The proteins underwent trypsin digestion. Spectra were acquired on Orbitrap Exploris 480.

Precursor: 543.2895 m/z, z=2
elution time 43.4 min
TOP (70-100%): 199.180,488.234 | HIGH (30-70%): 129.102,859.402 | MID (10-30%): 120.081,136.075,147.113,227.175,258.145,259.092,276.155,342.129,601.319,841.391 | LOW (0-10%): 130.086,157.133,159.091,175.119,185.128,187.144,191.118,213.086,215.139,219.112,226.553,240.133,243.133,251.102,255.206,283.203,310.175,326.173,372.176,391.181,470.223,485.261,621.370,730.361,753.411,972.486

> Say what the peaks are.
199.180 a2; 488.234 y4; 859.402 y7; 129.102 y1-H2O; 276.155 y2; 227.175 b2; 342.129 int PDE; 258.145 y2-H2O; 147.113 y1; 601.319 y5; 259.092 int EE; 841.391 y7-H2O; 730.361 y6; 215.139 int IE-CO; 213.086 int PD; 372.176 int IEE; 243.133 int IE; 130.086 y1-NH3; 470.223 y4-H2O; 972.486 y8; 391.181 y3; 485.261 b4; 326.173 int IPD

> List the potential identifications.
LIEEIPDEK (99%)

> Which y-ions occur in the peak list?
y1, y2, y3, y4, y5, y6, y7 and y8.

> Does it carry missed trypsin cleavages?
It has none.